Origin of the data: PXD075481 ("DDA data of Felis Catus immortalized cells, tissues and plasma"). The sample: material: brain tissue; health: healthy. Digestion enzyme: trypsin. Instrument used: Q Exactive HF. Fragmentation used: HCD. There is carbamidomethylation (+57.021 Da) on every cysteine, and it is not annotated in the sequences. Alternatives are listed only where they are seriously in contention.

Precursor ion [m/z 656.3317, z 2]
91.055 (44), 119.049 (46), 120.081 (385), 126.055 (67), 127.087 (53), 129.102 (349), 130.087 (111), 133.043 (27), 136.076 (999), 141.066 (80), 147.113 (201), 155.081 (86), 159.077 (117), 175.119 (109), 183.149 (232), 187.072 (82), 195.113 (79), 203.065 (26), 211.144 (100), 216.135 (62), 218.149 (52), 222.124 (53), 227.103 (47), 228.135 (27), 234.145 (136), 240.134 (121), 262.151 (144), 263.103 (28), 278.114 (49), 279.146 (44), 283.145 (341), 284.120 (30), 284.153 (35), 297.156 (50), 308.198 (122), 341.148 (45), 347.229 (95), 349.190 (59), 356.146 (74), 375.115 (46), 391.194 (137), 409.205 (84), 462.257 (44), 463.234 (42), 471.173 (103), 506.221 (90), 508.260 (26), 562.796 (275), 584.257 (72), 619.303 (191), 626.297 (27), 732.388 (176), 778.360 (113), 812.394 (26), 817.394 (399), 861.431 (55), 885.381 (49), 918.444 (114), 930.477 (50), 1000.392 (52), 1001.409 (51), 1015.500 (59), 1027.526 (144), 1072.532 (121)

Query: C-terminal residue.
The residue is arginine (R).

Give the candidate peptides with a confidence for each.
(pyro)-QKGPGEILDESR
Chance of being right: 0.99
Other candidates: -

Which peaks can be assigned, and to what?
175.119 = y(1); 222.124 = b(2)-H2O; 240.134 = b(2); 262.151 = y(2); 279.146 = b(3)-H2O; 297.156 = b(3); 341.148 = internal-GPGE; 391.194 = y(3); 506.221 = y(4); 508.260 = y(9)^2+; 619.303 = y(5); 732.388 = y(6); 861.431 = y(7); 918.444 = y(8); 1015.500 = y(9); 1072.532 = y(10)
Further peaks fit a co-eluting peptide: YFDSGDYNMAK/2 at m/z 655.77, with 147.113 = y(1); 218.149 = y(2); 349.190 = y(3); 463.234 = y(4); 626.297 = y(5); 885.381 = y(8)